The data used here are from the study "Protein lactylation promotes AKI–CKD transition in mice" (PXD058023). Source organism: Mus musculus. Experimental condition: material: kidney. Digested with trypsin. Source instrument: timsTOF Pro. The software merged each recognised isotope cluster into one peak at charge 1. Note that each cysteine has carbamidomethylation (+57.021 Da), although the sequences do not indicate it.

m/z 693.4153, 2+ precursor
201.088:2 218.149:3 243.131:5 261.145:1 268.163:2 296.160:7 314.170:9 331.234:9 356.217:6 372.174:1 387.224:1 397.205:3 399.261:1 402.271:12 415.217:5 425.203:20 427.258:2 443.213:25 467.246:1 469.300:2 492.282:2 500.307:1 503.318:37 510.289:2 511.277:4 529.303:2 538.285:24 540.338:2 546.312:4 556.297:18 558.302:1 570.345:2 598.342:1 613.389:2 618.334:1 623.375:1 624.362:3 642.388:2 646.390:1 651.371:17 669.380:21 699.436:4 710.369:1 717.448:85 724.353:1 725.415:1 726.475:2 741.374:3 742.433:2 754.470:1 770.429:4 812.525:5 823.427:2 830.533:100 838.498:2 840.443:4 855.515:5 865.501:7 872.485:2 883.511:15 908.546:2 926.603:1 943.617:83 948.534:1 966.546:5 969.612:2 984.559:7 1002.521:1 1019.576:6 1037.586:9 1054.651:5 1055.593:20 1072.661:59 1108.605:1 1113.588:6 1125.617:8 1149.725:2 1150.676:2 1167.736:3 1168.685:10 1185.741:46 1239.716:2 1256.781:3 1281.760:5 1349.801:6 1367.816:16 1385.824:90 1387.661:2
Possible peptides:
* EALELLK(+86.04)TAIAK: probable, 90%
PTMs: hydroxyisobutyrylation on K7
Elemental formula: C63H112N14O20
Intensity explained: 86%
Bond coverage: 11 of 11
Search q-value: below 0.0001
Protein: Alpha-enolase (Eno1, P17182)
Residues: 222-233
Protein's organism: Mus musculus
Observed mass: 1384.816 Da
Residues the ladder does not order: none
What each peak is: 218.149: y2+; 331.234: y3+; 402.271: y4+; 503.318: y5+; 717.448: y6+; 830.533: y7+; 943.617: y8+; 1072.661: y9+; 1185.741: y10+; 1256.781: y11+; 201.088: b2+; 314.170: b3+; 443.213: b4+; 556.297: b5+; 669.380: b6+; 883.511: b7+; 984.559: b8+; 1055.593: b9+; 1168.685: b10+; 1239.716: b11+; 699.436: y6-H2O+; 812.525: y7-H2O+; 1054.651: y9-H2O+; 1167.736: y10-H2O+; 296.160: b3-H2O+; 425.203: b4-H2O+; 538.285: b5-H2O+; 651.371: b6-H2O+; 865.501: b7-H2O+; 966.546: b8-H2O+; 1037.586: b9-H2O+; 1150.676: b10-H2O+; 415.217: a4+; 855.515: a7+; 1385.824: parent+; 243.131: int(LE); 356.217: int(LEL); 387.224: int(K(+86.04)TA); 469.300: int(LELL); 500.307: int(LK(+86.04)TA); 570.345: int(ELLK(+86.04))